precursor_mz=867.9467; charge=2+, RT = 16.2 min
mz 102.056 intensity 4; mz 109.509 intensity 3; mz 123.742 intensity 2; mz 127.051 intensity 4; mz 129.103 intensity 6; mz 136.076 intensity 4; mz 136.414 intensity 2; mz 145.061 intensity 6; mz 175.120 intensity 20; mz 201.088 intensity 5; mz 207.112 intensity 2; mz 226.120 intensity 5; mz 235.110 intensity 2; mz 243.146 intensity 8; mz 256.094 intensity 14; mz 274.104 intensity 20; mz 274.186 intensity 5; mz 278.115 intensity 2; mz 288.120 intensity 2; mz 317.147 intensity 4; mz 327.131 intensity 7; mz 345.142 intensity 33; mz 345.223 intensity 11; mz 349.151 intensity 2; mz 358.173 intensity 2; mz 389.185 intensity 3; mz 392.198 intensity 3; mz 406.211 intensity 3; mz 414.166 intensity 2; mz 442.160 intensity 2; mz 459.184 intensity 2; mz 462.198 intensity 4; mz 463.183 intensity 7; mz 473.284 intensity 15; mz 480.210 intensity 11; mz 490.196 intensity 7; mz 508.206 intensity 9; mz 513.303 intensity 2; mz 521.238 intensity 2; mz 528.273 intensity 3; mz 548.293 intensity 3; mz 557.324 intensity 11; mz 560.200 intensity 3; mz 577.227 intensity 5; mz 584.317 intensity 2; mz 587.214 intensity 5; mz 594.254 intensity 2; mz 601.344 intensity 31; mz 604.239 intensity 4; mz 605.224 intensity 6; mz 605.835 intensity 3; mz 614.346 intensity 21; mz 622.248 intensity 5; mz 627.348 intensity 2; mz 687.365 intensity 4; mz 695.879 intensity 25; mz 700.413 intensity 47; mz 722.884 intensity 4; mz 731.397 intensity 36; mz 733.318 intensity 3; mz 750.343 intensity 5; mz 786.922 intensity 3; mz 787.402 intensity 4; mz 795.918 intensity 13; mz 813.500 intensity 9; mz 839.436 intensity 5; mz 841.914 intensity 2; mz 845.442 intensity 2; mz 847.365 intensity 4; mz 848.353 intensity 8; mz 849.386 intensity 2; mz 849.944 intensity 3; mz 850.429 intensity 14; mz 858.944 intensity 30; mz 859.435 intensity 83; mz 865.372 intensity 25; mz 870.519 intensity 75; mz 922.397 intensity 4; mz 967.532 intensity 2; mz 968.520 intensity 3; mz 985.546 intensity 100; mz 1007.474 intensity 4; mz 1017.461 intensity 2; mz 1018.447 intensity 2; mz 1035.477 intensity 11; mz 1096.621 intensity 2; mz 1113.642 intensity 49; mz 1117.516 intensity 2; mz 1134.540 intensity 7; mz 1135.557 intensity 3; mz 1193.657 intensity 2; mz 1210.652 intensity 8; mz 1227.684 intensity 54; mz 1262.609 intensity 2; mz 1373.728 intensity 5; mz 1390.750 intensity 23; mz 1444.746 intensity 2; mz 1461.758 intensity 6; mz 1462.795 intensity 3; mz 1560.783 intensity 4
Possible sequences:
#1 GSEAYNKDGIVQQAVR - almost certain
Mods: none | Precursor mass error: +5.3 ppm | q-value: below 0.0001 | From protein: Delta-aminolevulinic acid dehydratase (hemB, Q72DS3) | Location: 90-105 | Observed mass: 1733.879 Da | Residues the ladder does not order: none
Fragment matches: 985.546 y9, 859.435 parent-NH3++, 870.519 y8, 1227.684 y11, 1113.642 y10, 700.413 y6, 731.397 y13++, 345.142 b4, 601.344 y5, 858.944 parent-H2O++, 695.879 y12++, 865.372 b8, 1390.750 y12, 614.346 y11++, 274.104 b3, 175.120 y1, 473.284 y4, 256.094 b3-H2O, 795.918 y14++, 1035.477 b10, 345.223 y3, 480.210 a5, 557.324 y10++, 508.206 b5, 813.500 y7, 243.146 internal-NK, 1210.652 y11-NH3, 848.353 b8-NH3, 327.131 b4-H2O, 1134.540 b11, 490.196 b5-H2O, 145.061 b2, 605.224 b6-NH3, 839.436 y15++, 201.088 internal-EA, 274.186 y2, 1373.728 y12-NH3, 622.248 b6, 750.343 b7, 136.076 imm(Y), 722.884 y13-NH3++, 847.365 b8-H2O, 127.051 b2-H2O, 922.397 b9, 317.147 a4, 1560.783 b15, 787.402 y14-NH3++, 687.365 y12-NH3++, 604.239 b6-H2O, 102.056 imm(E), 605.835 y11-NH3++, 733.318 b7-NH3, 968.520 y9-NH3, 406.211 internal-YNK, 1018.447 b10-NH3, 1117.516 b11-NH3, 278.115 internal-YN, 288.120 internal-SEA, 358.173 internal-NKD, 1262.609 b12, 967.532 y9-H2O, 349.151 internal-AYN, 207.112 internal-AY-CO, 1017.461 b10-H2O, 1096.621 y10-NH3, 584.317 y5-NH3, 521.238 internal-YNKD, 235.110 internal-AY, 594.254 a6

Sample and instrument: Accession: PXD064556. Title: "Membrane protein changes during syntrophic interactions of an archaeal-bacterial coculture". Organisms in this study: Nitratidesulfovibrio vulgaris str. Hildenborough and Methanococcus maripaludis S2. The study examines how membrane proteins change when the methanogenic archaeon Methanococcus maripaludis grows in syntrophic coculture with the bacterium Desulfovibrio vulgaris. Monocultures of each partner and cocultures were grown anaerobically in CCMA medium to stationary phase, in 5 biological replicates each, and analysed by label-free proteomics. Digestion of the proteins employed trypsin. Note that the data were acquired on Orbitrap Exploris 480 with HCD fragmentation.